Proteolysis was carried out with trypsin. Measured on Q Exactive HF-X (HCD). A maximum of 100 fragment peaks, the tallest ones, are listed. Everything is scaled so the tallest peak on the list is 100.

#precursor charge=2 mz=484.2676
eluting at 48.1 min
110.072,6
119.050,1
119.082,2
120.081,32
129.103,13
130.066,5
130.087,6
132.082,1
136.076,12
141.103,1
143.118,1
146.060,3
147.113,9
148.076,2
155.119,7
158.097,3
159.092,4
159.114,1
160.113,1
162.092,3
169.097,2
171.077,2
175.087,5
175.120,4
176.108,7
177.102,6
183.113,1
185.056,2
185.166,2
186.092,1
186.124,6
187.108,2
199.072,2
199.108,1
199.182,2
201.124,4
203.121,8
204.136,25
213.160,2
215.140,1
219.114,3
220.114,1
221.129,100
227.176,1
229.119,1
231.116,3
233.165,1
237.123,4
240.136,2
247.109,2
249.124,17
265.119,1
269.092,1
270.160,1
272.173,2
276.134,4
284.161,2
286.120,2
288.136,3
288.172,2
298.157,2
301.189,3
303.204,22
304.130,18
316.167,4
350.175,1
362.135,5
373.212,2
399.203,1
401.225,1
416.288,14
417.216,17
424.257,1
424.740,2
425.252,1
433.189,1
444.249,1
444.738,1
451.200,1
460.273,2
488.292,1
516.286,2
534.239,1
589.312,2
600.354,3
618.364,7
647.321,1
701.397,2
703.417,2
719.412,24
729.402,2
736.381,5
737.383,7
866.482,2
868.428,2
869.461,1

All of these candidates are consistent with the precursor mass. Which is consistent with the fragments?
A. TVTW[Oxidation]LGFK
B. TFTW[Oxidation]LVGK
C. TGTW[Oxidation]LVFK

Answer: B
Compare the matched b and y ions: 3 for A, 9 for B and 2 for C.

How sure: 90%
Ions assigned: 147.113 -> y1 | 204.136 -> y2 | 303.204 -> y3 | 416.288 -> y4 | 618.364 -> y5 | 719.412 -> y6 | 866.482 -> y7 | 249.124 -> b2 | 350.175 -> b3 | 129.103 -> y1-H2O | 130.087 -> y1-NH3 | 186.124 -> y2-H2O | 187.108 -> y2-NH3 | 701.397 -> y6-H2O | 424.740 -> y7-H2O^2+ | 231.116 -> b2-H2O | 534.239 -> b4-H2O | 647.321 -> b5-H2O | 221.129 -> a2 | 185.166 -> int LV-CO | 213.160 -> int LV | 276.134 -> int TW[Oxidation]-CO | 286.120 -> int TW[Oxidation]-H2O | 288.172 -> int W[Oxidation]L-CO | 304.130 -> int TW[Oxidation] | 316.167 -> int W[Oxidation]L | 399.203 -> int TW[Oxidation]L-H2O | 417.216 -> int TW[Oxidation]L | 433.189 -> int FTW[Oxidation]-H2O | 451.200 -> int FTW[Oxidation] | 516.286 -> int TW[Oxidation]LV | 120.081 -> imm. F | 159.092 -> imm. W